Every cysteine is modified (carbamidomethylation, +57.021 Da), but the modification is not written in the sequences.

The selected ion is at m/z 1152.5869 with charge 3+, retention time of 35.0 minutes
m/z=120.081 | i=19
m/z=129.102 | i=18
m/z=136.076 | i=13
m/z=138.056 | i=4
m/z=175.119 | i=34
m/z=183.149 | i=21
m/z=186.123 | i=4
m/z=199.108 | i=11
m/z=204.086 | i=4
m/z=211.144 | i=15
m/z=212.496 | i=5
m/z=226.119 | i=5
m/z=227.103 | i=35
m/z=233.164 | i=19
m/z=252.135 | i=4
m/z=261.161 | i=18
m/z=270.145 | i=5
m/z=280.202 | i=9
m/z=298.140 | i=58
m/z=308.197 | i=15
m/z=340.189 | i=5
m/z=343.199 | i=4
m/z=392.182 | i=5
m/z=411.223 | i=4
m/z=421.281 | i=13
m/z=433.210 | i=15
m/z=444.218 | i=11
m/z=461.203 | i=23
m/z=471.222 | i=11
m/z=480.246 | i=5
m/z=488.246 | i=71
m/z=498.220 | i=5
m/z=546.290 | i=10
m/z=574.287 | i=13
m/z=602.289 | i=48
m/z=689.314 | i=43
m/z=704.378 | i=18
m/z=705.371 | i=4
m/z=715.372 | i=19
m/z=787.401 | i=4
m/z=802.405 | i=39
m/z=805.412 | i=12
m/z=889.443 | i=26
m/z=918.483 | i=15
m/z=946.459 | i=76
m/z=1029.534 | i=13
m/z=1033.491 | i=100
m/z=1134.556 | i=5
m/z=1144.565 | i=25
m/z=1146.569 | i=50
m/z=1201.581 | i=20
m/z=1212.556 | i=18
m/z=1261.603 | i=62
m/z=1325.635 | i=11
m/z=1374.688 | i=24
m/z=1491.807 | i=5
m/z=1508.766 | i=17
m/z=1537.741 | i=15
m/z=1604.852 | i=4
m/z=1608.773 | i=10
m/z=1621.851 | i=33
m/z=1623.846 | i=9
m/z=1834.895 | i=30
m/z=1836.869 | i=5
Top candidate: IFNGSGKPIDN[+0.9840]GPPILPEAYLDISGSSINPSER
P(correct): 95%
Other contenders: none in contention
Intensity explained: 86%
Backbone bonds with an ion: 20 of 32
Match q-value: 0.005
Measured neutral mass: 3454.739 Da
Fragment assignments:
ion	m/z
y10	1033.491
y9	946.459
y4	488.246
y12	1261.603
internal PEA	298.140
y11	1146.569
y5	602.289
internal PEAYLD	689.314
y7	802.405
internal PE	227.103
y1	175.119
b16	1621.851
y17	1834.895
y8	889.443
b11	1144.565
y13	1374.688
internal PEAY	461.203
internal PI-CO	183.149
b12	1201.581
a2	233.164
y6	715.372
imm. F	120.081
b7	704.378
b2	261.161
b15	1508.766
internal PI	211.144
internal PPI	308.197
y14	1537.741
imm. Y	136.076
b10	1029.534
internal PPIL	421.281
internal PEAYL	574.287
y4-NH3	471.222
internal PE-CO	199.108
y15	1608.773
internal LPE	340.189
internal YLD	392.182
internal PIDN[+0.9840]G	498.220
internal GK	186.123
internal GPP	252.135
internal LPEA	411.223
b16-NH3	1604.852

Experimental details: Protease used: trypsin. The experiment used Q Exactive as its mass spectrometer.